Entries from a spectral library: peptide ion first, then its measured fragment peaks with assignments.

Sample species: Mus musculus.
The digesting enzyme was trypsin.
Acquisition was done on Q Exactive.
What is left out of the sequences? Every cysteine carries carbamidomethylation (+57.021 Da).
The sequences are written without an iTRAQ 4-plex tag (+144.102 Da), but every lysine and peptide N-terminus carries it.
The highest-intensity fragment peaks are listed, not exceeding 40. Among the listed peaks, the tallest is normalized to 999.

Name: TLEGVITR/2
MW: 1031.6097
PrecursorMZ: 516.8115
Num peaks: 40
110.071 79
120.081 57
136.076 43
145.108 181 cleaved tag
158.092 95 y1-NH3
163.119 43
175.119 444 y1
215.139 62 internal IT
218.161 168 a1
229.100 51
246.157 184 b1
259.140 126 y2-NH3
276.167 48 y2
289.211 43
291.215 252
326.117 100
344.127 83
359.241 54 b2
371.229 43 internal GVIT
372.224 61 y3-NH3
397.154 68
402.247 47
404.299 46
420.257 55
488.284 78 b3
507.807 59 parent-H2O++
545.304 155 b4
545.341 309 y5
616.380 61 a5
618.334 50
620.338 54
644.374 178 b5
674.384 228 y6
701.430 53
774.428 54
787.468 377 y7
844.489 122
870.505 78
887.515 66
888.516 999
Conf.: almost certain

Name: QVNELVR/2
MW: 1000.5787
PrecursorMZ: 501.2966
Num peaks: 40
110.071 43
120.081 61
136.076 78
145.108 260 cleaved tag
158.092 87 y1-NH3
175.119 486 y1
188.152 67
244.093 44
245.173 69 a1
246.157 125
257.161 59 y2-NH3
260.136 208
273.168 198 b1
274.152 284
291.215 144
357.177 58 internal NEL
372.236 62 b2
387.237 198
387.271 117 y3
454.192 45
456.257 72
473.284 149
484.251 65
486.280 79 b3
492.784 203 parent-NH3++
499.299 49
516.314 42 y4
600.346 40
613.332 49 y5-NH3
615.322 282 b4
627.358 124
628.360 261
630.357 153 y5
728.407 126 b5
729.425 408 y6
741.445 128
839.474 114
840.461 169
856.474 198
857.484 999
Conf.: almost certain

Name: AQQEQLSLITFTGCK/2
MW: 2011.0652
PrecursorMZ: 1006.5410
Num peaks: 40
136.075 116
145.108 482 cleaved tag
145.114 102
178.198 125
188.151 267 a1
197.128 93
201.124 95 internal LS
216.146 428 b1
228.183 113
240.098 206 internal QE-H2O
258.108 158 internal QE
291.215 911 y1
316.209 127 a2
344.205 581 b2
361.231 241
369.140 152
386.166 113 internal QQE
444.267 327 a3
451.247 598 y2
472.264 791 b3
482.226 104
508.267 991 y3
573.311 139 a4
584.282 173 b4-NH3
601.305 928 b4
609.314 886 y4
618.334 229
701.370 107 a5
712.340 224 b5-NH3
729.365 999 b5
756.383 416 y5
842.450 256 b6
857.430 615 y6
911.474 360 b7-H2O
929.481 205 b7
952.500 102 y7-H2O
970.515 242 y7
1024.552 142 b8-H2O
1083.600 140 y8
1170.632 207 y9
Conf.: almost certain